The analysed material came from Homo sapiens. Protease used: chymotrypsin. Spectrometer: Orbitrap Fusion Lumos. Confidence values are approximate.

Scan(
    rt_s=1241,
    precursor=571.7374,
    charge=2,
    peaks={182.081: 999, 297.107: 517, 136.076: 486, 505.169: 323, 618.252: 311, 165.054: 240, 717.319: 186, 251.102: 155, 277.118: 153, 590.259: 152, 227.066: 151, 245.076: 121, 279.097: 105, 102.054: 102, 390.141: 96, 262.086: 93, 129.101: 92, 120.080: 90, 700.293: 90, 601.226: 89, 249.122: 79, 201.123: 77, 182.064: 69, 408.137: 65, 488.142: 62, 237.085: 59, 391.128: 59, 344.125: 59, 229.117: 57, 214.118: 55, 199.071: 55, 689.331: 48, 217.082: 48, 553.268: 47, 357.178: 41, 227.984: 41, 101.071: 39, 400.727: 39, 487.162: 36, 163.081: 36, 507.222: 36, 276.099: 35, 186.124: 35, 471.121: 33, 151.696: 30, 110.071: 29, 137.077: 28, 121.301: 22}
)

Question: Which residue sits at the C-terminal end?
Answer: Tyrosine, written Y.

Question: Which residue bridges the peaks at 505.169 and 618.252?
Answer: Between the peaks lies a gap of 113.083, matching leucine or isoleucine (L/I), for which the residue mass is 113.084.

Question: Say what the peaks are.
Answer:
101.071: Q immonium
102.054: E immonium
136.076: Y immonium
182.081: y1
201.123: int. DL-CO
217.082: int. ED-CO
227.066: int. ED-H2O
229.117: int. DL
245.076: int. ED
262.086: b2
276.099: int. M[Oxidation]Q
279.097: y2-H2O
297.107: y2
357.178: int. QDL
390.141: b3
391.128: int. M[Oxidation]QD
408.137: y3-H2O
487.162: b4-H2O
488.142: b4-NH3
505.169: b4
590.259: a5
601.226: b5-NH3
618.252: b5
700.293: b6-NH3
717.319: b6

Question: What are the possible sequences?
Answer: NM[Oxidation]QDLVEDY (0.99)

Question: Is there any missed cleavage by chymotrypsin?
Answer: Uncut after L5; total 1.

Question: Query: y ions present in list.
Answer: y1 and y2.

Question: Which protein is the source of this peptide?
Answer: Keratin, type II cytoskeletal 72 (KRT72, Q14CN4), residues 203 to 211 (shared; other genes: 1).